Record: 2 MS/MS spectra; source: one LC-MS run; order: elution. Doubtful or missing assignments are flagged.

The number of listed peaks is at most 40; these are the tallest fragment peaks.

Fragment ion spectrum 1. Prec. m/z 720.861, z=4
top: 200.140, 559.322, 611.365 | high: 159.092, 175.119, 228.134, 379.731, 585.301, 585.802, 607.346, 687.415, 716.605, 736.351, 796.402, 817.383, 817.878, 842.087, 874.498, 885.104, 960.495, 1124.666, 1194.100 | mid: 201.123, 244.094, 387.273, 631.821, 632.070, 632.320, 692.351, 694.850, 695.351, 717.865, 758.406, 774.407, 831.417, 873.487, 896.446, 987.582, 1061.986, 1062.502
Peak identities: 175.119 [y1], 387.273 [y3], 559.322 [y5], 687.415 [y6], 379.731 [y7²⁺], 873.487 [y8], 960.495 [y9], 1194.100 [y21²⁺], 796.402 [y21³⁺], 842.087 [y22³⁺], 631.821 [y22⁴⁺], 885.104 [y23³⁺], 692.351 [y24⁴⁺], 228.134 [b2], 717.865 [b12²⁺], 774.407 [b13²⁺], 896.446 [b15²⁺], 1061.986 [b18²⁺], 200.140 [a2], 716.605 [parent-NH3⁴⁺], 244.094 [int DQ], 632.070 [y22⁴⁺+i], 632.320 [y22⁴⁺+2i]
Top hit: NLEHDIQ(+0.98)ALRDQLDEESDAKGDVLR
Probability: 40%
Also possible: NLEHDIQALRDQ(+0.98)LDEESDAKGDVLR (prob. 30%); NLEHDIQALRDQLDEESDAKGDVLR picked at isotope +1 (prob. 20%)

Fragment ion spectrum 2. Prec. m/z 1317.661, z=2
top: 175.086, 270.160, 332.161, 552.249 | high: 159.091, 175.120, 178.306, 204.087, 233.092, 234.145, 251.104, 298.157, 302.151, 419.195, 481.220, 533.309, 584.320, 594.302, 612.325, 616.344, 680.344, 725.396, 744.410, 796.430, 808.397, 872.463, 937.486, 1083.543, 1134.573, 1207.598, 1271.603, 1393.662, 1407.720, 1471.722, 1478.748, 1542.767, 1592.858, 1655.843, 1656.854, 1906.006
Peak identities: 234.145 [y2], 533.309 [y4], 680.344 [y5], 808.397 [y6], 1083.543 [y8], 1271.603 [y10], 1471.722 [y12], 251.104 [b2], 616.344 [y5-CH4SO], 744.410 [y6-CH4SO], 872.463 [y7-CH4SO], 1407.720 [y12-CH4SO], 1134.573 [y20-NH3²⁺], 233.092 [b2-H2O], 332.161 [b3-H2O], 159.091 [Imm-W]
Top hit: YSVWIGGSILSSLSTFQQM(+15.99)WISK
Probability: 90%

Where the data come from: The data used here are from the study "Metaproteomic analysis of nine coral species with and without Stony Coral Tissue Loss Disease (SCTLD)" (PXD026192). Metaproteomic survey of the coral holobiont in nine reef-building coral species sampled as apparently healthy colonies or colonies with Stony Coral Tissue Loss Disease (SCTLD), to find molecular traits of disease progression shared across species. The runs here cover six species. Sample details: organism: Pseudodiploria strigosa; material: coral nubbin (tissue with skeleton). The enzyme used for digestion was trypsin. The measurements were made on Orbitrap Fusion Lumos.